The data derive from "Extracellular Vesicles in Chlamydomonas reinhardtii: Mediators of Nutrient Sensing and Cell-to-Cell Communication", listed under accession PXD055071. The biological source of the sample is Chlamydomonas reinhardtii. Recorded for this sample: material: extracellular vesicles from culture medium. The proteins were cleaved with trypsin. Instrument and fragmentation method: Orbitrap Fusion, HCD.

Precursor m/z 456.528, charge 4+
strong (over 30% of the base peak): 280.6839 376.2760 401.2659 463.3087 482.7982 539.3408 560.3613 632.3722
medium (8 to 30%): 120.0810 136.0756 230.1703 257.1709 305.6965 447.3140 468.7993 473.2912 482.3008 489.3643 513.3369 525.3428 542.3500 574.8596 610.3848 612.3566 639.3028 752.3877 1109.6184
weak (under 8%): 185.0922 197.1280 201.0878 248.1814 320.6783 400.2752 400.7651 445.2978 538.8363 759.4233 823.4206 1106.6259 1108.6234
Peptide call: [TMT6plex]-VK[TMT6plex]DYLADPSK[TMT6plex] - confident
Chemical formula: C75[13C]12H142N15[15N]3O23 | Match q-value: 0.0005 | Protein's organism: Chlamydomonas reinhardtii | Residues whose order the peaks leave open: V1-D3
Fragment assignments: 376.2760: y(1)+ +K[TMT6plex], 463.3087: y(2)+ +S, 560.3613: y(3)+ +P, 280.6839: y(3)++, 401.2659: b(3)++ +[TMT6plex]-VK[TMT6plex]D, 482.7982: b(4)++ +Y, 539.3408: b(5)++ +L, 574.8596: b(6)++ +A, 632.3722: b(7)++ +D, 445.2978: y(2)-H2O+, 542.3500: y(3)-H2O+, 185.0922: int. PS, 473.2912: int. K[TMT6plex]D, 136.0756: Y immonium, 230.1703: whole tag